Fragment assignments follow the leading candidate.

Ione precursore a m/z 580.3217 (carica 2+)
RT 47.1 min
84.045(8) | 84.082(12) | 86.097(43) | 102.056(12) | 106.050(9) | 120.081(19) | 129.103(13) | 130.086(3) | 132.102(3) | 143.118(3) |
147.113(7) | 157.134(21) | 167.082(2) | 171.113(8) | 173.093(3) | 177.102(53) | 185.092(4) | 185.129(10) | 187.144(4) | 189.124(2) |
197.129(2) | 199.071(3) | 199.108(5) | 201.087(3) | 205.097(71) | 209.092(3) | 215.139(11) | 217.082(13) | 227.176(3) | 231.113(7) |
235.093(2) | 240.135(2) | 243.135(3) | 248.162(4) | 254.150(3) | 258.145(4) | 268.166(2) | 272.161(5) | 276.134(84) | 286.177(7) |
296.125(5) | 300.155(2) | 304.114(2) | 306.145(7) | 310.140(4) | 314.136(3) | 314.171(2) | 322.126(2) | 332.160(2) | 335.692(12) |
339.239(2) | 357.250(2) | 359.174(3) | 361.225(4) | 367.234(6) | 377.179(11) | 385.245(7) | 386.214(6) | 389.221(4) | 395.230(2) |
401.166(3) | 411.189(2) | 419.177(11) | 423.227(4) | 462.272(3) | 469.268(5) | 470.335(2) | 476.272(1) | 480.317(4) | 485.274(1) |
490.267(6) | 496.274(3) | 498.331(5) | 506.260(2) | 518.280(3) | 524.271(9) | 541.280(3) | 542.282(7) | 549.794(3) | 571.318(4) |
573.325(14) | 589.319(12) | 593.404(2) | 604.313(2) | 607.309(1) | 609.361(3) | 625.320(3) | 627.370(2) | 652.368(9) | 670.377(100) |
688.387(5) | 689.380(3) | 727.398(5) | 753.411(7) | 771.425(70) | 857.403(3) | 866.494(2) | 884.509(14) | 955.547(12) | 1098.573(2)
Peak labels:
* 84.082 = immonium K-NH3
* 86.097 = immonium L/I
* 120.081 = immonium F
* 129.103 = y1-H2O
* 130.086 = y1-NH3
* 147.113 = y1
* 157.134 = int. AI-CO
* 171.113 = int. TP-CO
* 177.102 = a2
* 185.129 = int. AI
* 187.144 = int. IT-CO
* 197.129 = int. IT-H2O
* 199.108 = int. TP
* 205.097 = b2
* 215.139 = int. IT
* 248.162 = y2
* 268.166 = int. AIT-H2O
* 276.134 = b3
* 286.177 = int. AIT
* 310.140 = int. PPD
* 335.692 = y6^2
* 361.225 = a4
* 386.214 = y7^2
* 389.221 = b4
* 411.189 = int. TPPD
* 423.227 = int. PPDL
* 462.272 = a5
* 469.268 = y9-H2O^2
* 476.272 = y4
* 490.267 = b5
* 524.271 = int. PPDLT
* 571.318 = precursor-H2O^2
* 573.325 = y5
* 652.368 = y6-H2O
* 670.377 = y6
* 753.411 = y7-H2O
* 771.425 = y7
* 866.494 = y8-H2O
* 884.509 = y8
* 955.547 = y9
Best hit: GFAITPPDLTK [99%]
Mods: none; Elemental formula: C54H86N12O16; Bonds covered: 8 of 10; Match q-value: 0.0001; Source protein: 2,3-bisphosphoglycerate-dependent phosphoglycerate mutase (gpmA, Q7N6S0); Precursor neutral mass: 1158.629 Da

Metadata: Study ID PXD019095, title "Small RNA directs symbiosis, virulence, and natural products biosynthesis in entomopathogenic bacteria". Taxon: Photorhabdus laumondii. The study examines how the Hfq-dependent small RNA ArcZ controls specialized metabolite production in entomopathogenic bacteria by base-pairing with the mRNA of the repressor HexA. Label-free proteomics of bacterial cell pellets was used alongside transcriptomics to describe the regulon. Proteolytic enzyme: trypsin. Mass spectrometer: Q Exactive.